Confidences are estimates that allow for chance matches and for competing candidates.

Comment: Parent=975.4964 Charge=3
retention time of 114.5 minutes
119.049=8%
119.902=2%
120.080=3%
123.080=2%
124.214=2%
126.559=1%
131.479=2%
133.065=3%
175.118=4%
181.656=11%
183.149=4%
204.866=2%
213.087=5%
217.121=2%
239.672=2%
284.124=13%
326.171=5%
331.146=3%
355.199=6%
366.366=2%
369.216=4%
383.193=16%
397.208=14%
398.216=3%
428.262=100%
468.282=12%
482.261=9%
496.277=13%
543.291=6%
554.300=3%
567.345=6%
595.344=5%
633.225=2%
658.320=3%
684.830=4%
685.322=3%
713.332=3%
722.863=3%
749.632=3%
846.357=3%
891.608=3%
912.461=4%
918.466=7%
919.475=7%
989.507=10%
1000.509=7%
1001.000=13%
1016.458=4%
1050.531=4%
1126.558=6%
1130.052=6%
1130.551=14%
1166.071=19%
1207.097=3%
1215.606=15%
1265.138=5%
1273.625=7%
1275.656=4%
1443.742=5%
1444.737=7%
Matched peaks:
| m/z | ion |
|---|---|
| 175.118 | y1 |
| 428.262 | y4 |
| 543.291 | y5 |
| 658.320 | y6 |
| 918.466 | y8 |
| 989.507 | y9 |
| 1126.558 | y10 |
| 1273.625 | y11 |
| 1443.742 | y13 |
| 1000.509 | y20 2+ |
| 1130.052 | y22 2+ |
| 326.171 | b3 |
| 397.208 | b4 |
| 496.277 | b5 |
| 595.344 | b6 |
| 183.149 | a2 |
| 369.216 | a4 |
| 468.282 | a5 |
| 213.087 | internal PD |
| 284.124 | internal PDA |
| 331.146 | internal VAC[+57.0215] |
| 383.193 | internal PDAV |
| 398.216 | internal IFH |
| 482.261 | internal PDAVV |
| 120.080 | imm F |
| 919.475 | y8 13C |
| 1130.551 | y22 2+ 13C |
| 1444.737 | y13 13C |
Putative peptide: LPDAVVAC[+57.0215]VGGGSNAIGIFHAFLDDPGVR (secure, 99%)
Monoisotopic mass: 2923.4651 Da | Error: +0.8 ppm | Matched intensity: 67% | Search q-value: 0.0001 | From protein: Tryptophan synthase beta chain (trpB, P9WFX9) | Location: 248-276 | Protein's organism: Mycobacterium tuberculosis | Observed mass: 2923.467 Da | Residues the ladder does not order: L1-D3, C8-V9, G10-I16, G17-I18, F22-L23, P26-V28

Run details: Origin (species): Mycobacterium tuberculosis H37Rv. Proteins were digested with trypsin. Recorded on Orbitrap Eclipse.